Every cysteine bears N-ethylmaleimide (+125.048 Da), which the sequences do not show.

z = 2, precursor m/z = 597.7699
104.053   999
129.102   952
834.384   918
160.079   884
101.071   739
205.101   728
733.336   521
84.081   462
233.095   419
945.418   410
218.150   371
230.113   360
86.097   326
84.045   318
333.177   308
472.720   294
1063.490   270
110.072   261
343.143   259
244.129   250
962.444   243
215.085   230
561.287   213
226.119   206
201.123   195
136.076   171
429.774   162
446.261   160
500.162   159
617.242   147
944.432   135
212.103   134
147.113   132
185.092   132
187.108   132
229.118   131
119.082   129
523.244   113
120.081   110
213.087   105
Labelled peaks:
- y2+, 218.15
- y3+, 333.18
- y4+, 446.26
- y5+, 561.29
- y7+, 733.34
- y8+, 834.38
- y9+, 962.44
- y10+, 1063.49
- b2+, 233.10
- y2-NH3+, 201.12
- y9-H2O+, 944.43
- y9-NH3+, 945.42
- y9-H2O++, 472.72
- y10-H2O++, 523.24
- b2-H2O+, 215.09
- b3-H2O+, 343.14
- a2+, 205.10
- internal-TQ-H2O, 212.10
- internal-DL, 229.12
- internal-TQ, 230.11
- internal-DK, 244.13
- imm(Q-NH3), 84.05
- imm(K-NH3), 84.08
- imm(L/I), 86.10
- imm(Q), 101.07
- imm(M), 104.05
Peptide call: MTQTGDDLDKA, probability 0.99
Molecular formula: C47H79N13O21S
Calculated mass: 1193.5234 Da
From protein: Tropomyosin isoforms a/b/d/f (lev-11, Q22866)
Taxon: Caenorhabditis elegans
Termini: one end was not made by the enzyme

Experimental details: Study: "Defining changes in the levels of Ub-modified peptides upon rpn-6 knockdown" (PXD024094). Taxonomy: Caenorhabditis elegans. The sample: material: whole worms; genotype: wild type; time: day 5 of adulthood; extract: diGly (K-ε-GG) peptide enrichment; treatment: vector RNAi (control). The digest was prepared with trypsin. The instrument in this experiment was Q Exactive HF; ions were fragmented by HCD.